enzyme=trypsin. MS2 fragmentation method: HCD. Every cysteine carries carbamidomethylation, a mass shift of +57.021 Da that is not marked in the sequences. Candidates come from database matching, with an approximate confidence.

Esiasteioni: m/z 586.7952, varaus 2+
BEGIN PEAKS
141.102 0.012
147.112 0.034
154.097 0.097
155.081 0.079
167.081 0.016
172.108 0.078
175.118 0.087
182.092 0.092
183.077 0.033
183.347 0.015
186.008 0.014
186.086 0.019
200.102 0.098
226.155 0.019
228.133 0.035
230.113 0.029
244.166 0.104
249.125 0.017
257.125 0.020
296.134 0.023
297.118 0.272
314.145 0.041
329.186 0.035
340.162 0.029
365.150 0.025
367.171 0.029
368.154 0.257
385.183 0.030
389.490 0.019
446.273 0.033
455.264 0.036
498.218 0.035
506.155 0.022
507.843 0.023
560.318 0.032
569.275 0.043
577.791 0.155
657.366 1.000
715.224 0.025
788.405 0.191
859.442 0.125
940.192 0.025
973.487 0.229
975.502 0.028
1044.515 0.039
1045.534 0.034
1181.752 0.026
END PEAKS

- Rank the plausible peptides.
  QANAMPNSALR (prob. 0.99)

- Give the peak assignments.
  [(172.108, "a2"), (175.118, "y1"), (182.092, "b2-H2O"), (183.077, "b2-NH3"), (186.086, "internal-AN"), (200.102, "b2"), (257.125, "internal-ANA"), (296.134, "b3-H2O"), (297.118, "b3-NH3"), (314.145, "b3"), (329.186, "y6²⁺"), (367.171, "b4-H2O"), (368.154, "b4-NH3"), (385.183, "b4"), (446.273, "y4"), (560.318, "y5"), (577.791, "parent-H2O²⁺"), (657.366, "y6"), (788.405, "y7"), (859.442, "y8"), (973.487, "y9"), (1044.515, "y10")]

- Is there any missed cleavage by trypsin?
  Zero missed sites.

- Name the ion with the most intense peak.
  m/z 657.366: y6, the last 6 residues (PNSALR), charge 1+.